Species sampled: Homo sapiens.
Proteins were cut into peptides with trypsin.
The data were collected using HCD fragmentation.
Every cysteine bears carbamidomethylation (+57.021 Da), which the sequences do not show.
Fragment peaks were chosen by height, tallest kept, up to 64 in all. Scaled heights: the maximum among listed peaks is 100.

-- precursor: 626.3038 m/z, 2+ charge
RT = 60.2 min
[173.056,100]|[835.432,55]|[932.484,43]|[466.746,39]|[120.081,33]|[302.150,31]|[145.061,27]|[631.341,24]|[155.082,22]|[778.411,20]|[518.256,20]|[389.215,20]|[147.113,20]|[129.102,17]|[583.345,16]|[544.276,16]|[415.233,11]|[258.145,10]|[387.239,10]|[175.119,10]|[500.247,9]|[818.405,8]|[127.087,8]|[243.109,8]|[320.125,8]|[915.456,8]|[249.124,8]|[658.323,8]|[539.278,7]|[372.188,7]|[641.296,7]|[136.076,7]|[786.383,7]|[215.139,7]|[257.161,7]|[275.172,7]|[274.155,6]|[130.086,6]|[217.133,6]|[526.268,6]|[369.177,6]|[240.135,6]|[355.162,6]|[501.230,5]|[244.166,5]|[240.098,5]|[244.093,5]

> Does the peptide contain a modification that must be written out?
Yes. To be listed: carbamylation on the N-terminus.

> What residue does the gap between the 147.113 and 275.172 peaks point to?
The spacing comes out at 128.059. That corresponds to glutamine (Q), residue mass 128.059.

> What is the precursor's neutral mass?
The neutral mass is 1250.593 Da, from (m/z − 1.00728) × 2.

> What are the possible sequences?
(carb)-EFPGFLENQK (prob. 0.99)

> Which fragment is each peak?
[(173.056, "b1"), (835.432, "y7"), (932.484, "y8"), (466.746, "y8++"), (120.081, "imm F"), (302.150, "int(FPG)"), (145.061, "a1"), (631.341, "y5"), (155.082, "int(PG)"), (778.411, "y6"), (518.256, "y4"), (389.215, "y3"), (147.113, "y1"), (129.102, "y1-H2O"), (544.276, "int(PGFLE)"), (415.233, "int(PGFL)"), (258.145, "y2-NH3"), (500.247, "y4-H2O"), (818.405, "y7-NH3"), (127.087, "int(PG-CO)"), (243.109, "int(NQ)"), (320.125, "b2"), (915.456, "y8-NH3"), (658.323, "int(PGFLEN)"), (372.188, "y3-NH3"), (257.161, "y2-H2O"), (275.172, "y2"), (130.086, "y1-NH3"), (501.230, "y4-NH3"), (244.093, "int(EN)")]

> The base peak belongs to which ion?
m/z 173.056, ion b1, the first residue (E), charge 1+.

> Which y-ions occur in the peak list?
y1, y2, y3, y4, y5, y6, y7 and y8.

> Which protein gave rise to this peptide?
Protein S100-A10 (S100A10, P60903), residues 38 to 47.

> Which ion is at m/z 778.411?
The peak at m/z 778.411 belongs to y6, i.e. the last 6 residues (FLENQK), charge 1+.